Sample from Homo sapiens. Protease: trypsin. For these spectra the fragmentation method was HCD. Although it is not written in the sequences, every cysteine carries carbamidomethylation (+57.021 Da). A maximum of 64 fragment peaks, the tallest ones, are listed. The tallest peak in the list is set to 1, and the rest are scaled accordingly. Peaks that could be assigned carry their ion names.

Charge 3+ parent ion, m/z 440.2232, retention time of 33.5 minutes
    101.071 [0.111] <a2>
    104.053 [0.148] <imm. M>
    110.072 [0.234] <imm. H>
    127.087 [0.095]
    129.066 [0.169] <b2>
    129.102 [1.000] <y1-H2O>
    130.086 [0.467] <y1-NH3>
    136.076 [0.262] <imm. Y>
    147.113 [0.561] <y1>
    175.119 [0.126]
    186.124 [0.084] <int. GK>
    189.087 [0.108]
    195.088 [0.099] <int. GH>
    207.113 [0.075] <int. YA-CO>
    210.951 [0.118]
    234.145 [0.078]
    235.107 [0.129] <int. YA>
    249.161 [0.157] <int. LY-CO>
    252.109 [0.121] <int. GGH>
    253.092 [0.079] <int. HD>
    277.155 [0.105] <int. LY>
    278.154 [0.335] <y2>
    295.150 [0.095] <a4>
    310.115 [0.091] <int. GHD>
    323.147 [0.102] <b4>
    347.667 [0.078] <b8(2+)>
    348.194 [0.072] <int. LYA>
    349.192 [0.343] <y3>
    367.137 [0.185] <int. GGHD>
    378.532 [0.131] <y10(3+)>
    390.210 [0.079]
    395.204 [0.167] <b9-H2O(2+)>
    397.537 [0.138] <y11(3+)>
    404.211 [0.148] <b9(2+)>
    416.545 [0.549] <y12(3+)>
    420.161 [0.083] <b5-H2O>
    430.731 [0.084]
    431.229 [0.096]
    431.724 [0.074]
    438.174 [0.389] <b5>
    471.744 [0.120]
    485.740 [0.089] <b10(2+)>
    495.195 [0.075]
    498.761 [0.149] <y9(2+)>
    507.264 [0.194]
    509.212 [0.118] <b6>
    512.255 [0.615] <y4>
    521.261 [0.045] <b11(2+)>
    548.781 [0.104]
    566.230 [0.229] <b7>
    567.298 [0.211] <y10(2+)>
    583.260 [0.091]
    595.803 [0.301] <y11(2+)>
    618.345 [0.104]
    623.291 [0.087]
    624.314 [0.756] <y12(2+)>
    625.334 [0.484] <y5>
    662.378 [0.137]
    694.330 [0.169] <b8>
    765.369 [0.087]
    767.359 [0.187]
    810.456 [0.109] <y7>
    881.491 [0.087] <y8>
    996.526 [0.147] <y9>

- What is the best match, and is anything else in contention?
  AGGHDAGKLYAMK 99%